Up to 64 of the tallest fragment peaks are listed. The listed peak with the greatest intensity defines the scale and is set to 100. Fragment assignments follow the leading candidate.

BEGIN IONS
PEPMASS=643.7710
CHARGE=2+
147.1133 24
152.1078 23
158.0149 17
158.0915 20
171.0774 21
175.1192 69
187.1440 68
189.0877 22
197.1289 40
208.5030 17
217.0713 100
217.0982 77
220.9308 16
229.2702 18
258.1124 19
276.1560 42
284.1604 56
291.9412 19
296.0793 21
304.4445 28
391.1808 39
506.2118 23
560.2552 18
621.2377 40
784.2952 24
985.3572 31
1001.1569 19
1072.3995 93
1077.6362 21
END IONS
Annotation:
m/z 147.11: y1 +K
m/z 276.16: y2 +E
m/z 391.18: y3 +D
m/z 506.21: y4 +D
m/z 621.24: y5 +D
m/z 784.30: y6 +Y
m/z 985.36: y8 +SN
m/z 1072.40: y9 +S
m/z 197.13: b2-H2O
m/z 284.16: b3-H2O
m/z 187.14: a2
m/z 171.08: internal TS-H2O
m/z 189.09: internal TS
Best candidate: LTSSNYDDDEK (prob. 0.99)
Mass error: -2.8 ppm
Share of listed intensity explained: 51%
Cleavages seen: 8 of 10
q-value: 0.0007
Residues whose order the peaks leave open: L1-T2, S4-N5

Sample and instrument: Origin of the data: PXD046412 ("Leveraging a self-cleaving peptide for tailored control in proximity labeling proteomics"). Taxon: Homo sapiens. Experimental condition: material: cells; extract: streptavidin pull-down of biotinylated proteins. The protease used was trypsin. MS instrument: Q Exactive HF. Multiply charged fragments may be listed at their singly charged m/z, since the data were charge-deconvoluted.